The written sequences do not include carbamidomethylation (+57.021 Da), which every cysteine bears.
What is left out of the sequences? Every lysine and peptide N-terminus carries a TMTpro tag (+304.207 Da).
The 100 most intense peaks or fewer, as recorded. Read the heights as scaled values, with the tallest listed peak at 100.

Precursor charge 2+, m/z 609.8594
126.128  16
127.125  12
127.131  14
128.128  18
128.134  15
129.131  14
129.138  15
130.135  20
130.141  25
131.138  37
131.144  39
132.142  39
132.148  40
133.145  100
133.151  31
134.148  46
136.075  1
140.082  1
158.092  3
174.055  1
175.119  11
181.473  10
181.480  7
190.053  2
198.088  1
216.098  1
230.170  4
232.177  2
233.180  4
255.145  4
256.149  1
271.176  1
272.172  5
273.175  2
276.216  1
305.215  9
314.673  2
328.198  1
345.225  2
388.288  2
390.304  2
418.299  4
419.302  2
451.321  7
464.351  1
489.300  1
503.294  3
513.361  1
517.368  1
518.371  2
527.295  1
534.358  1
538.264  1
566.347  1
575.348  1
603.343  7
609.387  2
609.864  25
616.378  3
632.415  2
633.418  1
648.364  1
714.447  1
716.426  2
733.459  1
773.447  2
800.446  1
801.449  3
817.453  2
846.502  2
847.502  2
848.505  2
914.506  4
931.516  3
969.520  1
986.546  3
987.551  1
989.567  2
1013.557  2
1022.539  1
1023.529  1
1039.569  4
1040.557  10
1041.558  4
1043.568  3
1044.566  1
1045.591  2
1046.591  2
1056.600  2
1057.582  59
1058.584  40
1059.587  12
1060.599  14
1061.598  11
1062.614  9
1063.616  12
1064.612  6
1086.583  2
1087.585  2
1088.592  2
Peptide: PSNLGTGLR
Reliability: very high, 99%
Mods: only the fixed ones | Theoretical neutral mass: 1217.7053 Da | Mass error: -0.8 ppm | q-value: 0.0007 | Measured neutral mass: 1217.704 Da | Stretches of unproven order: none
Fragment ions:
- reporter ion, 126.128
- reporter ion, 127.125
- reporter ion, 127.131
- reporter ion, 128.128
- reporter ion, 128.134
- reporter ion, 129.131
- reporter ion, 129.138
- reporter ion, 130.135
- reporter ion, 130.141
- reporter ion, 131.138
- reporter ion, 131.144
- reporter ion, 132.142
- reporter ion, 132.148
- reporter ion, 133.145
- reporter ion, 133.151
- reporter ion, 134.148
- y1-17, 158.092
- y1, 175.119
- y2-17, 271.176
- whole tag, 305.215
- y3-17, 328.198
- y3, 345.225
- b2, 489.300
- y5, 503.294
- a3, 575.348
- b3, 603.343
- precursor^2, 609.864
- y6, 616.378
- b4, 716.426
- b5, 773.447
- y8, 817.453
- b7, 931.516

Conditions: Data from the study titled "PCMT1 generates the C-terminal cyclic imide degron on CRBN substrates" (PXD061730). The study's record names Homo sapiens and Mus musculus. Recorded for this sample: run type: fraction series; material: hippocampus; tmt channels: wild type and Crbn knockout mice (4 each); fraction: 14. Digestion enzyme: trypsin. Measured on Orbitrap Eclipse (HCD).